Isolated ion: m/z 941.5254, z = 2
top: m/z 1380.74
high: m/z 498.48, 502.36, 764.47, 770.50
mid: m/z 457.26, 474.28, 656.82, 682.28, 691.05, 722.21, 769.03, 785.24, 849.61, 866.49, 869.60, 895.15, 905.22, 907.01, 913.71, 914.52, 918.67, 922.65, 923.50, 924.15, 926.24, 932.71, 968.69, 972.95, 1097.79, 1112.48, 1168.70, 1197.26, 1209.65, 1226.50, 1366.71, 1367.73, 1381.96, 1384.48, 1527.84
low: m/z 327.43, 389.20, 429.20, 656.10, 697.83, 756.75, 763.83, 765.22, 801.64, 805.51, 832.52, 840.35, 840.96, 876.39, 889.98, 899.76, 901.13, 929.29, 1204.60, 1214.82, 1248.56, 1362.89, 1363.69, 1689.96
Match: LAGLFPDAEVVNGTPLIR, confident, 99%
Modified residues: none | Error: +0.1 ppm | Share of listed intensity explained: 62% | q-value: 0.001 | Neutral mass: 1881.036 Da
Fragment annotation:
mz,ion
498.48,y4
770.50,y7
869.60,y8
968.69,y9
1097.79,y10
1168.70,y11
1380.74,y13
691.05,y13++
1527.84,y14
764.47,y14++
849.61,y16++
502.36,b5
1112.48,b11
1226.50,b12
1384.48,b14
1362.89,y13-H2O
1363.69,y13-NH3
1209.65,b12-NH3
1366.71,b14-H2O
1367.73,b14-NH3
1689.96,b17-H2O
474.28,a5
932.71,precursor-H2O++

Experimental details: The sample comes from Bacteroides thetaiotaomicron. Bacteroides thetaiotaomicron strain 3731 was grown on seaweed-derived carrageenan or galactose as the sole carbon source, in triplicate. Soluble, secreted and membrane proteomes were enriched and analysed by LC-MS/MS to find proteins used in seaweed polysaccharide degradation. Sample details: strain: 3731. Enzyme used for proteolysis: trypsin. Mass spectrometer: LTQ Orbitrap Classic. The fragment scans are low resolution (about ±0.5 m/z).